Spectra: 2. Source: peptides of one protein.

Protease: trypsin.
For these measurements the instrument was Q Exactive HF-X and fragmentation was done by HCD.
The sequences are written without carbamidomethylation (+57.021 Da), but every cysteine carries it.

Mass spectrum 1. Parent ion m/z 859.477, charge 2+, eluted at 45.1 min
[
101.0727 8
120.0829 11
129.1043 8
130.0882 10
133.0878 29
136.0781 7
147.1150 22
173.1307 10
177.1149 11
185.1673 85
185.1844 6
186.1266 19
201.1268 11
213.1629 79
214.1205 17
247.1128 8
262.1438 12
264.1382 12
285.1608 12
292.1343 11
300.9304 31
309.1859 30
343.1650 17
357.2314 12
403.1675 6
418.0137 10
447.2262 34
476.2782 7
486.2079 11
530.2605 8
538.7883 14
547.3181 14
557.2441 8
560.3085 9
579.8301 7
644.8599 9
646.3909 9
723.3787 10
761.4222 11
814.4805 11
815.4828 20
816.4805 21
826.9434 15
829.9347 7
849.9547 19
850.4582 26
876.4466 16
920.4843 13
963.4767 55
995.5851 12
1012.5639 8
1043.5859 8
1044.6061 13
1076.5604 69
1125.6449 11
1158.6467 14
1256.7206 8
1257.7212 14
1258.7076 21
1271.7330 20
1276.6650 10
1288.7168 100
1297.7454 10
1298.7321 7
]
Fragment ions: 147.1150 (y1) | 262.1438 (y2) | 447.2262 (y4) | 560.3085 (y5) | 723.3787 (y6) | 201.1268 (b2) | 357.2314 (b3) | 995.5851 (b9) | 1158.6467 (b10) | 579.8301 (b10²⁺) | 1271.7330 (b11) | 129.1043 (y1-H2O) | 130.0882 (y1-NH3) | 173.1307 (a2) | 101.0727 (imm Q) | 136.0781 (imm Y)
Match: SLRPQTLAQYIGQDK, near certain, 99%

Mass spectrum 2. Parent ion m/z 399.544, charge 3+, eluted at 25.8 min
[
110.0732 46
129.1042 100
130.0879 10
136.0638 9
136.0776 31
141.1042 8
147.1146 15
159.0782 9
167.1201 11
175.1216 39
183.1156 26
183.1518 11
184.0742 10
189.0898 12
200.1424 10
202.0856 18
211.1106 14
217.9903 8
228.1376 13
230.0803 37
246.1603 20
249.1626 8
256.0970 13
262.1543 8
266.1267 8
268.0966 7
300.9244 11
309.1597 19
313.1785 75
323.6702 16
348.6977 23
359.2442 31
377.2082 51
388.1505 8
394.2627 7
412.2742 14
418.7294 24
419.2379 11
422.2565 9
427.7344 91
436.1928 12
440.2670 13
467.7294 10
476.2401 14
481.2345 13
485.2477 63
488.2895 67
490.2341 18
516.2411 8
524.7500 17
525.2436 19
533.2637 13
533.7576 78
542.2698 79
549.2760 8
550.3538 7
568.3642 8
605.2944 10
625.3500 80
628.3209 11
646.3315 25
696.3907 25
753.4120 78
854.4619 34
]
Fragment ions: 175.1216 (y1) | 246.1603 (y2) | 359.2442 (y3) | 488.2895 (y4) | 625.3500 (y5) | 313.1785 (y5²⁺) | 696.3907 (y6) | 348.6977 (y6²⁺) | 753.4120 (y7) | 377.2082 (y7²⁺) | 854.4619 (y8) | 427.7344 (y8²⁺) | 485.2477 (y9²⁺) | 542.2698 (y10²⁺) | 228.1376 (b2) | 418.7294 (y8-H2O²⁺) | 476.2401 (y9-H2O²⁺) | 533.2637 (y10-H2O²⁺) | 533.7576 (y10-NH3²⁺) | 211.1106 (b2-NH3) | 200.1424 (a2) | 159.0782 (int TG) | 202.0856 (int ND-CO) | 230.0803 (int ND) | 266.1267 (int GAH) | 388.1505 (int NDTG) | 110.0732 (imm H)
Match: INDTGAHEIAR, near certain, 99%

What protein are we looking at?
Holliday junction branch migration complex subunit RuvB (ruvB, A0A2R8A1F0, Carnobacterium divergens).

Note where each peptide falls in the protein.
SLRPQTLAQYIGQDK (23-37), INDTGAHEIAR (205-215).

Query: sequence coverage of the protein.
Coverage 8% (26/338 residues).